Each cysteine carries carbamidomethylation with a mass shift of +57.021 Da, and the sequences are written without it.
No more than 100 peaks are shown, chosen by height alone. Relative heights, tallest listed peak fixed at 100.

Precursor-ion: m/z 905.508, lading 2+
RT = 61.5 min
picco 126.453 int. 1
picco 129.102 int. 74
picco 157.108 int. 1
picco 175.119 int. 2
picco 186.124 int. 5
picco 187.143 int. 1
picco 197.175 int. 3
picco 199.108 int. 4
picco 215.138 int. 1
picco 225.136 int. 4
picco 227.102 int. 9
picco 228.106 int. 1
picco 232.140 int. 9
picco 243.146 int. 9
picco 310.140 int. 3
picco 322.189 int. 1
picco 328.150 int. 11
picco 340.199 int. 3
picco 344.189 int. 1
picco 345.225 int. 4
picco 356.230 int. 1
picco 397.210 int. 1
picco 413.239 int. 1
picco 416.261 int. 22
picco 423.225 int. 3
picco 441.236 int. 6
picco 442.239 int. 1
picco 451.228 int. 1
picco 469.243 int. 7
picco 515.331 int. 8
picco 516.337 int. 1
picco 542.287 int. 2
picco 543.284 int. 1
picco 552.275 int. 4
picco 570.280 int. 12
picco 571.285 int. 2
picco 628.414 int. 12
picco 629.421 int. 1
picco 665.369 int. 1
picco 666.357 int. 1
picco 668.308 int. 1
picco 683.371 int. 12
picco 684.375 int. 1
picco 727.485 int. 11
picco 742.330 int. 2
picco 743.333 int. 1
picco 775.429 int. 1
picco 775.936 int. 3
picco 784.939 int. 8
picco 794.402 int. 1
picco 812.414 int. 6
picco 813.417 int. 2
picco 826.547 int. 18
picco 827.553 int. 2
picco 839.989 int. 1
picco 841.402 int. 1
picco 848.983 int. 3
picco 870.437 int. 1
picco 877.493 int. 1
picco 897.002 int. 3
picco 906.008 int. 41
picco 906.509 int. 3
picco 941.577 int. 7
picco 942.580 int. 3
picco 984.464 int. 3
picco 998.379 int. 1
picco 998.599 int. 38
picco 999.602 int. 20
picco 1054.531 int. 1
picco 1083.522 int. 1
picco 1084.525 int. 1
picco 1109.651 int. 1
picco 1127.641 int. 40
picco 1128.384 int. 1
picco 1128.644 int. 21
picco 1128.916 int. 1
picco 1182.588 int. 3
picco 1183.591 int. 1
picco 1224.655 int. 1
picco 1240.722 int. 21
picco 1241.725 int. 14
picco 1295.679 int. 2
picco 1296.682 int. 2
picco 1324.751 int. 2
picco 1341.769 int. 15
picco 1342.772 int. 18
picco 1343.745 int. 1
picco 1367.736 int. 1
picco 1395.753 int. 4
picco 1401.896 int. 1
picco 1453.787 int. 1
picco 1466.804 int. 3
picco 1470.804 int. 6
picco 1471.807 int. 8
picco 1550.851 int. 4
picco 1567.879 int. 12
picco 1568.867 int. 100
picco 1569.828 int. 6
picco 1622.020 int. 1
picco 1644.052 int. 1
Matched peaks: 175.119 = y1 +R; 232.140 = y2 +G; 345.225 = y3 +I; 416.261 = y4 +A; 515.331 = y5 +V; 628.414 = y6 +L; 727.485 = y7 +V; 826.547 = y8 +V; 941.577 = y9 +D; 998.599 = y10 +G; 1127.641 = y11 +E; 1240.722 = y12 +L; 1341.769 = y13 +T; 1470.804 = y14 +E; 1567.879 = y15 +P; 243.146 = b3 +GGK; 340.199 = b4 +P; 469.243 = b5 +E; 570.280 = b6 +T; 683.371 = b7 +L; 812.414 = b8 +E; 984.464 = b10 +GD; 1083.522 = b11 +V; 1182.588 = b12 +V; 1295.679 = b13 +L; 157.108 = y1-H2O; 1324.751 = y13-NH3; 1453.787 = y14-NH3; 1550.851 = y15-NH3; 775.429 = y15-H2O++; 225.136 = b3-H2O; 322.189 = b4-H2O; 451.228 = b5-H2O; 552.275 = b6-H2O; 665.369 = b7-H2O; 794.402 = b8-H2O; 897.002 = precursor-NH3++; 186.124 = int GK; 187.143 = int TL-CO; 199.108 = int PE-CO; 215.138 = int TL; 227.102 = int PE; 310.140 = int PET-H2O; 328.150 = int PET; 441.236 = int PETL; 228.106 = int PE isotope; 442.239 = int PETL isotope; 516.337 = y5 isotope; 571.285 = b6 isotope; 629.421 = y6 isotope; 684.375 = b7 isotope; 813.417 = b8 isotope; 827.553 = y8 isotope; 942.580 = y9 isotope; 999.602 = y10 isotope; 1084.525 = b11 isotope; 1128.644 = y11 isotope; 1183.591 = b12 isotope; 1241.725 = y12 isotope; 1296.682 = b13 isotope; 1342.772 = y13 isotope; 1471.807 = y14 isotope
Assignment: GGKPETLEGDVVLVAIGR - 0.99
Mods: none
Chemical formula: C79H136N22O26
Matched intensity: 61%
Bonds covered: 15 of 17
Source protein: Dihydrolipoyl dehydrogenase (SMACR_08297, A0A8S8ZJB7)
Position in protein: 294-311
Precursor neutral mass: 1809.001 Da
Order not fixed by the main ion series: G1-K3

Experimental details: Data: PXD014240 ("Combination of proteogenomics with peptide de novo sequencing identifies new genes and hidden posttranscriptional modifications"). The specimen is from Sordaria macrospora. Recorded for this sample: strain: R19027 (wild type); genotype: wild type; genome: PRJNA391581; material: mycelium; time: 7 days; medium: BMM liquid medium; method: trypsin digestion, pH 8. Protease used: trypsin.